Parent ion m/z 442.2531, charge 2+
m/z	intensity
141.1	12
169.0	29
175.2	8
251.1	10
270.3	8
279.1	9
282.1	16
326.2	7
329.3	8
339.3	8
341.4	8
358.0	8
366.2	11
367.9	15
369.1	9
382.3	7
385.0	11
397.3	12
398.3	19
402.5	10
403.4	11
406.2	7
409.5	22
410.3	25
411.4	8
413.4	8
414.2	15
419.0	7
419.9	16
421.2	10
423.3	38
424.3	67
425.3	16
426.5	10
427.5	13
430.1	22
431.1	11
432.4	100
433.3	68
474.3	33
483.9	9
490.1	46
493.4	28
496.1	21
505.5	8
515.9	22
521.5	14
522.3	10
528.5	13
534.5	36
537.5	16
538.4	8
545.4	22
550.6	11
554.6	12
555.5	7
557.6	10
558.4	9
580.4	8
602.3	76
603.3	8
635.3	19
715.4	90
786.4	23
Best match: PALGAGIER
Est. probability: 0.99
Other contenders: none close
Elemental formula: C38H66N12O12; Monoisotopic mass: 882.4923 Da; Error: -0.8 ppm; Backbone bonds with an ion: 7 of 8; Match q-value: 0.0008; Organism: Homo sapiens; Observed mass: 882.492 Da
Explained peaks: [(141.1, "a_2"), (169.0, "b_2"), (175.2, "y_1"), (282.1, "b_3"), (339.3, "b_4"), (382.3, "a_5"), (410.3, "b_5"), (411.4, "b_5 M+1"), (474.3, "y_4"), (545.4, "y_5"), (580.4, "b_7"), (602.3, "y_6"), (603.3, "y_6 M+1"), (715.4, "y_7"), (786.4, "y_8")]

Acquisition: Taxonomy: Homo sapiens. CARPID: dCasRx-guided biotin ligase labelling of lncRNA-proximal proteins in HEK293T cells, streptavidin enrichment of biotinylated proteins, digestion and quantitative LC-MS/MS. Experimental condition: strain: HEK293T; material: cells; treatment: bait: MALAT1-targeting guide RNA; method: CARPID proximity labelling, LC-MS/MS. Enzyme used for proteolysis: trypsin. MS2 resolution: low (0.5 m/z tolerance).